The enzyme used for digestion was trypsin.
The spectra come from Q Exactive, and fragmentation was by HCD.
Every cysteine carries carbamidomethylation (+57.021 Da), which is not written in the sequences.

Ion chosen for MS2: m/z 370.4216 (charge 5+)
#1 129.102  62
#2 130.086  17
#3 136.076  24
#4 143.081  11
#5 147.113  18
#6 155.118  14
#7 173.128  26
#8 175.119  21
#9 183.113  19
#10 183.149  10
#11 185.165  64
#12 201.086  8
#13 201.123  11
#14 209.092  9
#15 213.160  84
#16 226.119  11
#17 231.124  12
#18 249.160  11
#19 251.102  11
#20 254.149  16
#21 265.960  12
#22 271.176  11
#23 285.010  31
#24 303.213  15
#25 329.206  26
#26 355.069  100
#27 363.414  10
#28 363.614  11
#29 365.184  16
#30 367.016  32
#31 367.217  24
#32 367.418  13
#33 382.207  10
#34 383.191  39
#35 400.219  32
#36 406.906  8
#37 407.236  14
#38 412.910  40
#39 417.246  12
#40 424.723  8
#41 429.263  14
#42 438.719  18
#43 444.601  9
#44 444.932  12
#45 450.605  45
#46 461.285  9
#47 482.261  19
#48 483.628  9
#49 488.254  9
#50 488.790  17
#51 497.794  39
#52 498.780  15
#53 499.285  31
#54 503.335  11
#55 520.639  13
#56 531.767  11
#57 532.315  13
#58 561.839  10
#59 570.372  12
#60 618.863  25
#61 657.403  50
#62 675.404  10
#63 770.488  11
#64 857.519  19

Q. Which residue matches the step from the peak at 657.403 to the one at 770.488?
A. With a residue mass of 113.084, leucine or isoleucine (L/I) matches the gap of 113.085.

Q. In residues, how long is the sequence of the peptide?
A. Length: 17 residues.

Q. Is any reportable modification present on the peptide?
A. No, none.

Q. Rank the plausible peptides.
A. KAAEVLNKHSLSGRPLK
Confidence: 0.99
Alternatives: -

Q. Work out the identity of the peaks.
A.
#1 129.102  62 [y1-H2O]
#2 130.086  17 [y1-NH3]
#3 136.076  24 [unknown]
#4 143.081  11 [int. AA]
#5 147.113  18 [y1]
#6 155.118  14 [unknown]
#7 173.128  26 [int. SL-CO]
#8 175.119  21 [unknown]
#9 183.113  19 [b2-NH3]
#10 183.149  10 [unknown]
#11 185.165  64 [int. VL-CO]
#12 201.086  8 [int. AE]
#13 201.123  11 [int. SL]
#14 209.092  9 [unknown]
#15 213.160  84 [int. VL]
#16 226.119  11 [unknown]
#17 231.124  12 [unknown]
#18 249.160  11 [unknown]
#19 251.102  11 [unknown]
#20 254.149  16 [b3-NH3]
#21 265.960  12 [unknown]
#22 271.176  11 [b3]
#23 285.010  31 [unknown]
#24 303.213  15 [unknown]
#25 329.206  26 [y6 2+]
#26 355.069  100 [unknown]
#27 363.414  10 [unknown]
#28 363.614  11 [unknown]
#29 365.184  16 [unknown]
#30 367.016  32 [p-NH3 5+]
#31 367.217  24 [p-NH3 5+ M+1]
#32 367.418  13 [p-NH3 5+ M+2]
#33 382.207  10 [b4-H2O]
#34 383.191  39 [b4-NH3]
#35 400.219  32 [b4]
#36 406.906  8 [unknown]
#37 407.236  14 [unknown]
#38 412.910  40 [y11 3+]
#39 417.246  12 [unknown]
#40 424.723  8 [unknown]
#41 429.263  14 [y8 2+]
#42 438.719  18 [unknown]
#43 444.601  9 [unknown]
#44 444.932  12 [unknown]
#45 450.605  45 [y12 3+]
#46 461.285  9 [unknown]
#47 482.261  19 [b5-NH3]
#48 483.628  9 [y13 3+]
#49 488.254  9 [unknown]
#50 488.790  17 [y9-H2O 2+]
#51 497.794  39 [y9 2+]
#52 498.780  15 [unknown]
#53 499.285  31 [b5]
#54 503.335  11 [unknown]
#55 520.639  13 [unknown]
#56 531.767  11 [unknown]
#57 532.315  13 [unknown]
#58 561.839  10 [y10 2+]
#59 570.372  12 [y5]
#60 618.863  25 [y11 2+]
#61 657.403  50 [y6]
#62 675.404  10 [y12 2+]
#63 770.488  11 [y7]
#64 857.519  19 [y8]

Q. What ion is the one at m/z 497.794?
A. m/z 497.794, ion y9 2+, the last 9 residues (HSLSGRPLK), charge 2+.

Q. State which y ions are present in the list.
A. y1, y5, y6, y7, y8, y9, y10, y11, y12 and y13.